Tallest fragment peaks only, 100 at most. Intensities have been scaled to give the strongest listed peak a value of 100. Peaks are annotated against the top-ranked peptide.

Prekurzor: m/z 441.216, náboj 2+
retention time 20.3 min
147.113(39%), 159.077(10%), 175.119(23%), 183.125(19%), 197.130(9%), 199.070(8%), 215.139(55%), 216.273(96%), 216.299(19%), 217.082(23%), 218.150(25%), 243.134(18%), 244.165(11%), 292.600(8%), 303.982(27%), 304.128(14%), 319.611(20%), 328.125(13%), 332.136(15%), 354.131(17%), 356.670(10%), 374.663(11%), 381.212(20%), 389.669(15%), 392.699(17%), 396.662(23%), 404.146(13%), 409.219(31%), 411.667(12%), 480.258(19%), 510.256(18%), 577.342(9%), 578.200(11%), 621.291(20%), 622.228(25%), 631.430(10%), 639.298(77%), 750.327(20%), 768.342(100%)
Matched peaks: y1 +K at 147.113; y2 +A at 218.150; y3 +Y at 381.212; y4 +E at 510.256; y5 +E at 639.298; y6 +E at 768.342; b2 +IE at 243.134; y5-18 at 621.291; y6-18 at 750.327; a2 at 215.139
Best candidate: IEEEYAK [confident]
Modifications: none
Theoretical neutral mass: 880.4178 Da
Intensity explained: 42%
Bond coverage: 6 of 6
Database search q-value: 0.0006
Protein match: Growth arrest-specific protein 7 (GAS7, A0A3Q1M5P1)
Location: 247-253
Observed mass: 880.417 Da
Residues whose order the peaks leave open: none

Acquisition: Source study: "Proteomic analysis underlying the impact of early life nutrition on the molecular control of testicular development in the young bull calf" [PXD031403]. Sample organism: Bos taurus. Conditions of this sample: material: testes parenchyma. Proteolysis: trypsin. Instrument: Q Exactive; fragmentation: HCD.